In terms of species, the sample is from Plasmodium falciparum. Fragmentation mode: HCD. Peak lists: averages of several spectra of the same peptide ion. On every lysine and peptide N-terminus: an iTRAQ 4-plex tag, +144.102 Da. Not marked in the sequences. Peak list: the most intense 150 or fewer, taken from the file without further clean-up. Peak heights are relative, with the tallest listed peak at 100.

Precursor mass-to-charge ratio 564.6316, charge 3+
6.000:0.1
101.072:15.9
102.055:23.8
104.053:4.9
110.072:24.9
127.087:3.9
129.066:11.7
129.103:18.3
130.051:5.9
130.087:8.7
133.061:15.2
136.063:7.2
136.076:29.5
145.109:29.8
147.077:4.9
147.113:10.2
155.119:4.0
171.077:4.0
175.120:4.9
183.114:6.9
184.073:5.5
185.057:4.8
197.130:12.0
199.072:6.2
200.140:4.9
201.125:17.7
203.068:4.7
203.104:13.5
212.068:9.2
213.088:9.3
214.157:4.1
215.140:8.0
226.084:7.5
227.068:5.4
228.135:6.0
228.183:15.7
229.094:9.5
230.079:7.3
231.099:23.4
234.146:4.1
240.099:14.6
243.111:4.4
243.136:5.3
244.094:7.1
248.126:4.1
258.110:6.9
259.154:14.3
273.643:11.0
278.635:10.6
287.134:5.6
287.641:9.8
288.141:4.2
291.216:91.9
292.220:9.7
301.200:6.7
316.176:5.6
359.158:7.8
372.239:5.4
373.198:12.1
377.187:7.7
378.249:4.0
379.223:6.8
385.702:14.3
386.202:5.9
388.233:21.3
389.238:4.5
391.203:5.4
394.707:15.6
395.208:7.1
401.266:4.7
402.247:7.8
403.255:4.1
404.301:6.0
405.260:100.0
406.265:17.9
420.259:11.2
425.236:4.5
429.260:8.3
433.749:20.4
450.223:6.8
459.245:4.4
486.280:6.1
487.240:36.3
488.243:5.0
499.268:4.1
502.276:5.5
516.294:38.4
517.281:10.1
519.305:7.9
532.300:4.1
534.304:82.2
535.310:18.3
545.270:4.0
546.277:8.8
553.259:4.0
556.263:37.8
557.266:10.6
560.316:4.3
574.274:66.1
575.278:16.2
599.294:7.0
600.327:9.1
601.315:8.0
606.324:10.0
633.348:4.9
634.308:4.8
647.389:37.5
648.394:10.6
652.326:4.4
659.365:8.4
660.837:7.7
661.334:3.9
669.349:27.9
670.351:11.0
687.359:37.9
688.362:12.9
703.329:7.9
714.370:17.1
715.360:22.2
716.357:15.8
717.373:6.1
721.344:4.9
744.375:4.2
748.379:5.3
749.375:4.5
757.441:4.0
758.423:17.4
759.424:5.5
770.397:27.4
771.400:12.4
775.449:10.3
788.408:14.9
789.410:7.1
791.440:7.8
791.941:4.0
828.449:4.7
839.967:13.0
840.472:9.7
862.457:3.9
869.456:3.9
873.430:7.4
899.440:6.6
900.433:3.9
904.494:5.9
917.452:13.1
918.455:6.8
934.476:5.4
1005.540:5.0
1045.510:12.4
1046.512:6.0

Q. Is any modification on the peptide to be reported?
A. No, none to report.

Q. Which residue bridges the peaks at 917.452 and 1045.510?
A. Difference 128.058, in line with glutamine (Q) (residue mass 128.059).

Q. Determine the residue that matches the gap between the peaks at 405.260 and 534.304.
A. The difference is 129.044, which corresponds to glutamate (E), residue mass 129.043.

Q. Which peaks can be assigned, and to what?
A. 291.22 (y1 +K) | 405.26 (y2 +N) | 534.30 (y3 +E) | 647.39 (y4 +I) | 775.45 (y5 +Q) | 904.49 (y6 +E) | 1005.54 (y7 +T) | 717.37 (y11++) | 259.15 (b1 +N) | 373.20 (b2 +N) | 487.24 (b3 +N) | 574.27 (b4 +S) | 687.36 (b5 +I) | 788.41 (b6 +T) | 917.45 (b7 +E) | 1045.51 (b8 +Q) | 516.29 (y3-H2O) | 517.28 (y3-NH3) | 757.44 (y5-H2O) | 758.42 (y5-NH3) | 379.22 (y5-H2O++) | 556.26 (b4-H2O) | 669.35 (b5-H2O) | 770.40 (b6-H2O) | 899.44 (b7-H2O) | 459.25 (a3) | 546.28 (a4) | 659.37 (a5) | 183.11 (int. SI-H2O) | 197.13 (int. IT-H2O) | 201.13 (int. SI) | 203.10 (int. TE-CO) | 213.09 (int. TE-H2O) | 215.14 (int. IT) | 226.08 (int. EN-H2O) | 229.09 (int. NN) | 231.10 (int. TE) | 240.10 (int. EQ-H2O) | 243.14 (int. IE) | 244.09 (int. EN) | 258.11 (int. EQ) | 359.16 (int. TEQ) | 101.07 (imm. Q) | 102.06 (imm. E) | 145.11 (intact tag) | 292.22 (y1 isotope) | 406.27 (y2 isotope) | 488.24 (b3 isotope) | 535.31 (y3 isotope) | 557.27 (b4-H2O isotope) | 575.28 (b4 isotope) | 648.39 (y4 isotope) | 670.35 (b5-H2O isotope) | 688.36 (b5 isotope) | 759.42 (y5-NH3 isotope) | 771.40 (b6-H2O isotope) | 789.41 (b6 isotope) | 900.43 (b7-H2O isotope) | 918.46 (b7 isotope) | 1046.51 (b8 isotope)

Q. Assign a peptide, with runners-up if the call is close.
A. NNNSITEQIENK (confidence 99%)

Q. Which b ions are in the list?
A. b1, b2, b3, b4, b5, b6, b7 and b8.